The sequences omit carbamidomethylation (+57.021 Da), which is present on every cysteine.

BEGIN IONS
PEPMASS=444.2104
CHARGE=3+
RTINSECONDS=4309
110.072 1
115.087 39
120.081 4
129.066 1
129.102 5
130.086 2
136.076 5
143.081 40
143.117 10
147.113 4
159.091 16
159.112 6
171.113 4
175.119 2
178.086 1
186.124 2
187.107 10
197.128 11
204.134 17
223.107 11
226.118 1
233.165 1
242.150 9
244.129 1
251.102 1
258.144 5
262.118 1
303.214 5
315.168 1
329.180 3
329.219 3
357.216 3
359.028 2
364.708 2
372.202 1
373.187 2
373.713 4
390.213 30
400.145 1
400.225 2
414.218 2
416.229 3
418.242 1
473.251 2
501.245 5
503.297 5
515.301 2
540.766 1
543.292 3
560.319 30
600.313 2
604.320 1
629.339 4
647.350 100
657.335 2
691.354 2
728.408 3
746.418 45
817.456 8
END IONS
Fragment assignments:
ion	m/z
F immonium	120.081
Y immonium	136.076
W immonium	159.091
y1	175.119
a2	223.107
b2	251.102
y2	303.214
y3	418.242
y9²⁺	540.766
y4	604.320
y5	691.354
ID: SYGANFSWN[Deamidated]KR
Conf.: favoured, 70%

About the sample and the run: The sample was taken from Mus musculus. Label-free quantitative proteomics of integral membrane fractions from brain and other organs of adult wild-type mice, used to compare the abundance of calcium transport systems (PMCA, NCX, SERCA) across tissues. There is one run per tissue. Sample conditions: genotype: wild type; material: heart; extract: integral membrane fraction (carbonate-extracted); time: adult. The proteins had been digested by trypsin.